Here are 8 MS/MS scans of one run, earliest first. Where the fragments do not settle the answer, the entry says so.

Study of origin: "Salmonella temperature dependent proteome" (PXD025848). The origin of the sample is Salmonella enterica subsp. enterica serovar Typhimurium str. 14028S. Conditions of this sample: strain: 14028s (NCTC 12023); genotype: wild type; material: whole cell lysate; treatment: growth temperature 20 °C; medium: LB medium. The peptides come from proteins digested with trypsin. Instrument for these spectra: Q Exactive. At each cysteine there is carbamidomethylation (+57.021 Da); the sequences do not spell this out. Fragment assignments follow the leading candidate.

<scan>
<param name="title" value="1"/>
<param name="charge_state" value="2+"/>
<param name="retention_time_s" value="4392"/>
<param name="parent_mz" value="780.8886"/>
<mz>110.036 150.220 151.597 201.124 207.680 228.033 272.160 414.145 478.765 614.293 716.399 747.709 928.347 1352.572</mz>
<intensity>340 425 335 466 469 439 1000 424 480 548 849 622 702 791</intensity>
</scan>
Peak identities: 201.124 [b2], 272.160 [b3], 716.399 [y7]
Rank 1: SIAVNMNDPTNTGVK, probability 0.60

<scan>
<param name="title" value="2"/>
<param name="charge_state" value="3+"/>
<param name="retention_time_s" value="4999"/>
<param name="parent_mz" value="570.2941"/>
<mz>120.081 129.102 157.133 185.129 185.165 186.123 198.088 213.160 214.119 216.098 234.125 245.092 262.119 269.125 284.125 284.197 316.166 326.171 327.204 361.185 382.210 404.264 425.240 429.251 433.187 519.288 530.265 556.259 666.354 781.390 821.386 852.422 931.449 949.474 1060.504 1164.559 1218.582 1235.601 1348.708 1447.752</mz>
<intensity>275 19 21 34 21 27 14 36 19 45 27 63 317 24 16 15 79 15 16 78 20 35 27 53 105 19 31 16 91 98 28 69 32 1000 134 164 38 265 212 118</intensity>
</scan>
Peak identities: 120.081 [F immonium], 129.102 [y1-H2O], 157.133 [internal LA-CO], 185.129 [internal LA], 185.165 [internal VL-CO], 186.123 [internal NV-CO], 198.088 [internal SQ-H2O], 213.160 [internal VL], 214.119 [internal NV], 216.098 [internal SQ], 234.125 [a2], 245.092 [b2-NH3], 262.119 [b2], 284.125 [internal PAD], 284.197 [internal VLA], 327.204 [internal NVL], 361.185 [b3], 404.264 [y3], 519.288 [y4], 530.265 [y9-H2O^2], 666.354 [y5], 781.390 [y6], 852.422 [y7], 931.449 [y8-H2O], 949.474 [y8], 1060.504 [y9-NH3], 1164.559 [y10], 1218.582 [y11-NH3], 1235.601 [y11], 1348.708 [y12], 1447.752 [y13]
Rank 1: FNVLASQPADFDRTK, probability 0.99

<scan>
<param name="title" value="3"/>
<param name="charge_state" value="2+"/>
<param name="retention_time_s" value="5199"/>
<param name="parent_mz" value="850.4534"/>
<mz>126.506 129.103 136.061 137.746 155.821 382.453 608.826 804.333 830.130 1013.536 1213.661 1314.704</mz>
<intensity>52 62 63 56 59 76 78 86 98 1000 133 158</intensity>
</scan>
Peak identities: 1013.536 [y10], 1213.661 [y12], 1314.704 [y13]
Rank 1: TGGGLTSLPANEATLAAR, probability 0.60

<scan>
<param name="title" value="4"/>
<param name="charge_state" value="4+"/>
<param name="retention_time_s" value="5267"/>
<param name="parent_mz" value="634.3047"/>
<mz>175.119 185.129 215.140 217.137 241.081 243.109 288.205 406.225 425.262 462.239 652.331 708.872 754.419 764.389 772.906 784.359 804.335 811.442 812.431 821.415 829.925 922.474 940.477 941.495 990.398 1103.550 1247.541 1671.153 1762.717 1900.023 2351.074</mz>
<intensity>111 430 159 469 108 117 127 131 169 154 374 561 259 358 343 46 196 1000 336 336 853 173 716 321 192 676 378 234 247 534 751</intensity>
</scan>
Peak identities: 175.119 [y1], 185.129 [b2], 288.205 [y2], 406.225 [y7^2], 425.262 [y3], 754.419 [y6], 811.442 [y7], 922.474 [y8-H2O], 940.477 [y8], 1103.550 [y9]
Rank 1: AIVDAMRQSDADSAYEGSLEHLR, probability 0.90

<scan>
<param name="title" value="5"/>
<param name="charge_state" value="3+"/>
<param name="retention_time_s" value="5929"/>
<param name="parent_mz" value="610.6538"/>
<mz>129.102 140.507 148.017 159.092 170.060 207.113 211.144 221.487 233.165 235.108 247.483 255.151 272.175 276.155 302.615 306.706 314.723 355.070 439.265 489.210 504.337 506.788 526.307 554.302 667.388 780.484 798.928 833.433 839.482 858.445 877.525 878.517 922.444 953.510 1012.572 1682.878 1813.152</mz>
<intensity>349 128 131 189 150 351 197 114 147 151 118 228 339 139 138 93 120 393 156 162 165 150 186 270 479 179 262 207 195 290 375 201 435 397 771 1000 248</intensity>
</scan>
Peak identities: 129.102 [y1-H2O], 207.113 [a2], 235.108 [b2], 276.155 [y2], 506.788 [y9^2], 1012.572 [y9], 1682.878 [y15]
Rank 1: FSDFALHPQVVEALEK, probability 0.90
Likely also present: IQRQIAENPILLYMK [z=3] - 526.307 [b4], 554.302 [y4], 667.388 [y5], 877.525 [y7]

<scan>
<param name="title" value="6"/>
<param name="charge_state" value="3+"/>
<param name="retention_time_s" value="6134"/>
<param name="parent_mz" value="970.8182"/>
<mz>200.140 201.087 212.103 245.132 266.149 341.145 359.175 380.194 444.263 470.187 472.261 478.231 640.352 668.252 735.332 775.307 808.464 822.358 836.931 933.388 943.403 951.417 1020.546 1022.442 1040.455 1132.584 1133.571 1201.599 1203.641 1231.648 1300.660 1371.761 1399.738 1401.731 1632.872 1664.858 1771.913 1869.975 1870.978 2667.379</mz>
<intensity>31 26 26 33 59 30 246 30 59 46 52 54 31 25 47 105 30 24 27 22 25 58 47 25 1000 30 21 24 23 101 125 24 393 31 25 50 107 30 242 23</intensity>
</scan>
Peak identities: 201.087 [y2-H2O], 212.103 [internal PN], 245.132 [b2], 266.149 [internal PAP], 341.145 [internal PDQ], 359.175 [b3], 380.194 [internal PAPN], 444.263 [a4], 470.187 [internal PDQE], 472.261 [b4], 478.231 [internal PPAPD], 640.352 [b6], 775.307 [y7], 836.931 [b16^2], 943.403 [y9], 1022.442 [y10-H2O], 1040.455 [y10], 1771.913 [b17], 1870.978 [b18]
Rank 1: LMNLPAPNPDAPREGVVVPPAPDQESEA, probability 0.90

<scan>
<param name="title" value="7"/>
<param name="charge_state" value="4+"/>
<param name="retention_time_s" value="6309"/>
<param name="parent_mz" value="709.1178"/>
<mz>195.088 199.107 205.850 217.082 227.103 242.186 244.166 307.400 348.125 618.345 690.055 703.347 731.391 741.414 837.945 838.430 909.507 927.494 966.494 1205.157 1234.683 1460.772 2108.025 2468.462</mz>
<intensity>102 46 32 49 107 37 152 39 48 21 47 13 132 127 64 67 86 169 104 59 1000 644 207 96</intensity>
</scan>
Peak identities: 195.088 [internal GH], 199.107 [internal PE-CO], 217.082 [internal TD], 227.103 [internal PE], 242.186 [b2], 348.125 [internal MTD], 741.414 [b7], 837.945 [y15^2], 909.507 [y8], 927.494 [b8], 1234.683 [y11], 1460.772 [y13]
Rank 1: LKAEEGIWMTDVPEPEVGHNDLLIK, probability 0.90

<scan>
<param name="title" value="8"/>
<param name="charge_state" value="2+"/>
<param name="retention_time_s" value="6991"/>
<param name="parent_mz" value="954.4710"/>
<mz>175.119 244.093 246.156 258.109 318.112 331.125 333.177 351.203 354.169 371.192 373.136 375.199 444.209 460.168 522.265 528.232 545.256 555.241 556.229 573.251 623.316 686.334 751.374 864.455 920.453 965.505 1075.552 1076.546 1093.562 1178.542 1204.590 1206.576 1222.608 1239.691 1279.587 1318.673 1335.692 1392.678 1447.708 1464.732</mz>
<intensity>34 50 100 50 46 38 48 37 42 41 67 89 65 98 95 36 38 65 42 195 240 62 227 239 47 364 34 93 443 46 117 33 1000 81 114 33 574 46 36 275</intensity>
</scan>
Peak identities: 175.119 [y1], 244.093 [internal DQ], 246.156 [y2], 258.109 [internal QE], 331.125 [internal SDQ], 371.192 [internal QEI], 373.136 [internal DQE], 375.199 [y3], 444.209 [b4], 460.168 [internal SDQE], 522.265 [y4], 545.256 [a5], 555.241 [b5-H2O], 556.229 [b5-NH3], 573.251 [b5], 623.316 [y5], 686.334 [b6], 751.374 [y6], 864.455 [y7], 965.505 [y8], 1075.552 [y9-H2O], 1076.546 [y9-NH3], 1093.562 [y9], 1204.590 [y10-H2O], 1222.608 [y10], 1318.673 [y11-NH3], 1335.692 [y11], 1447.708 [y12-NH3], 1464.732 [y12]
Rank 1: LSDQEIEQTLQTFEAR, probability 0.99